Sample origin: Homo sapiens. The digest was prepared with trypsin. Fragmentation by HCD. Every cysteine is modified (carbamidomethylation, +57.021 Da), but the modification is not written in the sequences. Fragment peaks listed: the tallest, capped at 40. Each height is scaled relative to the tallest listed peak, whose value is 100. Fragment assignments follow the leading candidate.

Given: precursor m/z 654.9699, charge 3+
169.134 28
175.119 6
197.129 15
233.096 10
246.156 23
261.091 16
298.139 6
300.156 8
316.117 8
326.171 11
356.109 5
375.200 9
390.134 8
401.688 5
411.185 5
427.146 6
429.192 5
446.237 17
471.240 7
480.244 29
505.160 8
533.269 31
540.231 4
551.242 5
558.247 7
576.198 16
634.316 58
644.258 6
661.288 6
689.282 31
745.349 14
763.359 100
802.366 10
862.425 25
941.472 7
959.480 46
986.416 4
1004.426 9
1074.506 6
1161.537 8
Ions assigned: 175.119 [y1 +R], 246.156 [y2 +A], 375.200 [y3 +E], 446.237 [y4 +A], 533.269 [y5 +S], 634.316 [y6 +T], 763.359 [y7 +E], 862.425 [y8 +V], 959.480 [y9 +P], 480.244 [y9(2+)], 1074.506 [y10 +D], 1161.537 [y11 +S], 261.091 [b2 +ME], 390.134 [b3 +E], 505.160 [b4 +D], 576.198 [b5 +A], 689.282 [b6 +L], 802.366 [b7 +L], 1004.426 [b9 +SD], 745.349 [y7-18], 941.472 [y9-18], 471.240 [y9-18(2+)], 986.416 [b9-18], 233.096 [a2], 661.288 [a6], 169.134 [internal-PV-28], 197.129 [internal-PV], 300.156 [internal-DAL], 316.117 [internal-EDA], 326.171 [internal-PVE]
Rank 1: MEEDALLSDPVETSAEAR (firm)
Mods: none; Chemical formula: C80H131N21O34S; Calculated mass: 1961.8888 Da; Share of listed intensity explained: 91%; Backbone bonds with an ion: 16 of 17; Precursor neutral mass: 1961.888 Da; Stretches of unproven order: M1-E2